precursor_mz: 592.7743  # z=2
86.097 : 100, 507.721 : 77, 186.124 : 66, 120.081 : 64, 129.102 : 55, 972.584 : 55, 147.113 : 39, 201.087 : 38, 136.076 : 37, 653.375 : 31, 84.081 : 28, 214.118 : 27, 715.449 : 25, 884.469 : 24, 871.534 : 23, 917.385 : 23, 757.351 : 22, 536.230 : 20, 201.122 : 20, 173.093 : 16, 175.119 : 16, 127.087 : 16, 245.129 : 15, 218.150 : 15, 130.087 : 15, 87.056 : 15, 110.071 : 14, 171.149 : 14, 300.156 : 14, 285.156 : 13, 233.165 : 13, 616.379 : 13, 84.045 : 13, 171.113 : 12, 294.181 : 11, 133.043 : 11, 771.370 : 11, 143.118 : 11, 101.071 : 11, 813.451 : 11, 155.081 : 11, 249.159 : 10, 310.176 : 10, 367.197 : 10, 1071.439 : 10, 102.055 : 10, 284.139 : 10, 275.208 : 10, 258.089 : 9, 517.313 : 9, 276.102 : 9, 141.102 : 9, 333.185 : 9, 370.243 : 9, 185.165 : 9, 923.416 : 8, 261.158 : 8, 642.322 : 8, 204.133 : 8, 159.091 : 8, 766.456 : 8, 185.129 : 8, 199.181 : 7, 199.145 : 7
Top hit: LGPC(+57.02)SDNFFK
Confidence: 99%
PTMs: carbamidomethylation on C4
Chemical formula: C53H77N13O16S
Calculated mass: 1183.5332 Da
Matched intensity: 40%
Cleavages seen: 6 of 9
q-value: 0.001
Protein match: Uncharacterized protein (PSYICH_LOCUS6410, A0A9P0CNY4)
Protein positions: 1595-1604
Organism: Psylliodes chrysocephalus
Measured neutral mass: 1183.534 Da
Stretches of unproven order: S5-F8
Fragment ions: [(147.113, "y1"), (294.181, "y2"), (757.351, "y6"), (917.385, "y7"), (507.721, "y8 2+"), (536.230, "y9 2+"), (171.113, "b2"), (129.102, "y1-H2O"), (130.087, "y1-NH3"), (143.118, "a2"), (84.081, "imm(K-NH3)"), (86.097, "imm(L/I)"), (87.056, "imm(N)"), (120.081, "imm(F)"), (133.043, "imm(C(cam))")]
Looks chimeric with: NVTGVVVAIGTR (2+, m/z 593.35): y1 175.119, b2 214.118, y6 616.379, y7 715.449, y9 871.534, y10 972.584

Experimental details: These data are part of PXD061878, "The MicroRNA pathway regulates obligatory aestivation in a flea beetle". Origin (species): Psylliodes chrysocephalus. Experimental condition: material: whole body, adult females (pool of 4). Proteins were digested with trypsin. The instrument in this experiment was Q Exactive; ions were fragmented by HCD.